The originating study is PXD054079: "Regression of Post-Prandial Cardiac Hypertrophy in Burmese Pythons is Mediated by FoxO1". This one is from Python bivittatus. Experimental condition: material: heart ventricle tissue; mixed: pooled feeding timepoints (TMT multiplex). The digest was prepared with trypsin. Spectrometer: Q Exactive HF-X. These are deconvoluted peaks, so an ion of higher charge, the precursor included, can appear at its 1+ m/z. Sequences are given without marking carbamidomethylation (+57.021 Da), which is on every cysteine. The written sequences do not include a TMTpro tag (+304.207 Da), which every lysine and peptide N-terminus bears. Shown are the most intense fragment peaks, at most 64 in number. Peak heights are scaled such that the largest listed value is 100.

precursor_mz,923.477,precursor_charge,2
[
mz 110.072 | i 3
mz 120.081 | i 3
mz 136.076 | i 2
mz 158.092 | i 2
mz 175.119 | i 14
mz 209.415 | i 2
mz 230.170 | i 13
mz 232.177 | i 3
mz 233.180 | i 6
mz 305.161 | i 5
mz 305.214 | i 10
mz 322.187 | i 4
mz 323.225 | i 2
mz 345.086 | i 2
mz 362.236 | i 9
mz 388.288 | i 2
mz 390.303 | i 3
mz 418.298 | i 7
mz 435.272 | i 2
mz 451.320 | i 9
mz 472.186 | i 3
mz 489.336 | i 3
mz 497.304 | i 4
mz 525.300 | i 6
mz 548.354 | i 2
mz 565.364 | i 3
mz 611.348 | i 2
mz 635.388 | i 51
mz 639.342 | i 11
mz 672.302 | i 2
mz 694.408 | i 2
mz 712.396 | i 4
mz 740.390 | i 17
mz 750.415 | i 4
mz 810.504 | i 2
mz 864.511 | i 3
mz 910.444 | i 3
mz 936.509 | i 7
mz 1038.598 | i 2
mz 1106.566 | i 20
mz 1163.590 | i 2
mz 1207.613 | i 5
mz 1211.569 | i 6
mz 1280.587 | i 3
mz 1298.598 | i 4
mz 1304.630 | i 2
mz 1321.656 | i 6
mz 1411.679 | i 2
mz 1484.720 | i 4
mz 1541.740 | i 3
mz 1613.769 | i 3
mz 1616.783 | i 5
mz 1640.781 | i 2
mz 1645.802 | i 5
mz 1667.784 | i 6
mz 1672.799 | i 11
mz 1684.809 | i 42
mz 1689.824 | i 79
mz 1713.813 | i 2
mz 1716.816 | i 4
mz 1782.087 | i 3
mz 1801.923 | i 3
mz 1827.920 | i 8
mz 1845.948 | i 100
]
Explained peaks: {"parent": 1845.948, "y5": 635.388, "y9": 1106.566, "b4": 740.390, "y1": 175.119, "b3": 639.342, "whole tag": 305.214, "b1": 362.236, "b6": 936.509, "y11": 1321.656, "b8": 1211.569, "b2": 525.300, "y10": 1207.613, "y2-NH3": 305.161, "a4": 712.396, "b9": 1298.598, "a2": 497.304, "y2": 322.187, "y12": 1484.720, "y6": 750.415, "int PVCD": 472.186, "y7": 910.444, "immonium F": 120.081, "b9-H2O": 1280.587, "y1-NH3": 158.092, "b10": 1411.679, "y11-NH3": 1304.630, "immonium Y": 136.076, "y3": 435.272, "a3": 611.348, "int PVCDSL": 672.302, "y4": 548.354}
Peptide: GYNTPVCDSLIFR, probability 99%
PTMs: only the fixed ones
Molecular formula: C76[13C]7H129N19[15N]2O24S
Intensity explained: 57%
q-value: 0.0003
Source protein: long-chain-fatty-acid--CoA ligase (ACSL3, A0A9F2NR38)
Location: 311-323
Protein's organism: Python bivittatus
Observed mass: 1844.939 Da
Stretches of unproven order: P5-V6